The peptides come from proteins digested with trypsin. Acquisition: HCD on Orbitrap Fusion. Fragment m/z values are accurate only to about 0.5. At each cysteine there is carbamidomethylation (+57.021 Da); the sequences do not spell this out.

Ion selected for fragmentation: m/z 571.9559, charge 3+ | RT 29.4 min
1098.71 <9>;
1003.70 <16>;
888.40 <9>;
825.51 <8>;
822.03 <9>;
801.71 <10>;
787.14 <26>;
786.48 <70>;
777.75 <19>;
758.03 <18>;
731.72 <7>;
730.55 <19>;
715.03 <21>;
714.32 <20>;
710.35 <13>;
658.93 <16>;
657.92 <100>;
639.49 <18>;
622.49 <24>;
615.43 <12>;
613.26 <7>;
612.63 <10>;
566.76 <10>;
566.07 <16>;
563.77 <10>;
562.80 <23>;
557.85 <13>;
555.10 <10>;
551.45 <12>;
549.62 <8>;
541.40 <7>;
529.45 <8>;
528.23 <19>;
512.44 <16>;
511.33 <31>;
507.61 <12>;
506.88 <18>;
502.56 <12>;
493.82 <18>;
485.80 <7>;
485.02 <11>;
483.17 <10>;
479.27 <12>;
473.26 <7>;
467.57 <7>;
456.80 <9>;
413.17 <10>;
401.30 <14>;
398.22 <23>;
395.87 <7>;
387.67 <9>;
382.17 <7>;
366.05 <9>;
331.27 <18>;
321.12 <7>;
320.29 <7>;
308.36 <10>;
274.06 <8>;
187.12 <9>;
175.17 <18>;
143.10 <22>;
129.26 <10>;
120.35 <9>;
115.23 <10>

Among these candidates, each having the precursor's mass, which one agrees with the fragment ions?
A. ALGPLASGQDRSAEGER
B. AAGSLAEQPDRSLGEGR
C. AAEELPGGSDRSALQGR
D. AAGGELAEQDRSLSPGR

Best fit: B
Matched b and y ion counts: 3 for A, 12 for B, 7 for C and 9 for D.

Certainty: near certain, 99%
What each peak is:
m/z 175.17: y1
m/z 387.67: y7^2
m/z 493.82: y9^2
m/z 557.85: y10^2
m/z 622.49: y11^2
m/z 657.92: y12^2
m/z 714.32: y13^2
m/z 758.03: y14^2
m/z 786.48: y15^2
m/z 822.03: y16^2
m/z 143.10: b2
m/z 825.51: b9
m/z 413.17: b9^2
m/z 613.26: y11-H2O^2
m/z 382.17: b5-H2O
m/z 710.35: b8-H2O
m/z 566.07: precursor-H2O^3